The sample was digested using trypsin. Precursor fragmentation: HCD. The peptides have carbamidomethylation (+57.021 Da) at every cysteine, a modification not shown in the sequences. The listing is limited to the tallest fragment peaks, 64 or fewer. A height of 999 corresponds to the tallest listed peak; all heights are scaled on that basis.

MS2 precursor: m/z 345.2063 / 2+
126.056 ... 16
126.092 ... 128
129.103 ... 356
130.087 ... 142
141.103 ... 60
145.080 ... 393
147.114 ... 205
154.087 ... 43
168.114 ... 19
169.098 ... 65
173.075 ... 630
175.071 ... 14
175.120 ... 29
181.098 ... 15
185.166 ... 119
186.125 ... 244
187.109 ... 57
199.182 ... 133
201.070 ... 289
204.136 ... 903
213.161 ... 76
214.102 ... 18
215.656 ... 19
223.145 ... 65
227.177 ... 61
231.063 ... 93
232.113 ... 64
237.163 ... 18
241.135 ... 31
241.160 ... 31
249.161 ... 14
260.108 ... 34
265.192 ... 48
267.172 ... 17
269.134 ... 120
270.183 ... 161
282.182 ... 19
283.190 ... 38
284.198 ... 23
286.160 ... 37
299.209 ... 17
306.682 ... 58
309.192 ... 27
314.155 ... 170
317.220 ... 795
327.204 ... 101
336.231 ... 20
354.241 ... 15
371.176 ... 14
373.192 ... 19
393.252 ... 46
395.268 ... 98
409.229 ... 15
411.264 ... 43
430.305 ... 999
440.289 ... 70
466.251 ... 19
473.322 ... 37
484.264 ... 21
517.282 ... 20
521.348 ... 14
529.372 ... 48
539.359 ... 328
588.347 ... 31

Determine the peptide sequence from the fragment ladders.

The neutral mass calculated from the precursor m/z 345.2063 and charge 2+ is 688.398 Da.

Reading the y ions from the C-terminus, with water plus a proton (19.018) as the start:
y1 147.114: +128.096 = K
y2 204.136: +57.022 = G
y3 317.220: +113.084 = L/I
y4 430.305: +113.085 = L/I
y5 529.372: +99.067 = V
Between the last y ion and the whole peptide (MH+): 160.03 = C(+57.02)

Here is the b series, read from the N-terminus and starting from a proton (1.007):
b2 260.108: +259.101 = possibly C(+57.02) + V, or M + Q
b3 373.192: +113.084 = L/I
Remainder from the last b ion to MH+ minus water: 298.20 = a stretch that the mass alone does not identify

The peptide in the match is CVLLGK, at 688.394 Da by calculation. Note that the steps do not separate L from I.

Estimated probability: 0.98
Annotation: 430.305 is y4 | 204.136 is y2 | 317.220 is y3 | 129.103 is y1-H2O | 186.125 is y2-H2O | 147.114 is y1 | 130.087 is y1-NH3 | 199.182 is LL-CO internal | 185.166 is VL-CO internal | 213.161 is VL internal | 232.113 is a2 | 227.177 is LL internal | 187.109 is y2-NH3 | 265.192 is y5++ | 529.372 is y5 | 260.108 is b2 | 284.198 is LLG internal | 373.192 is b3 | 215.656 is y4++ | 299.209 is y3-H2O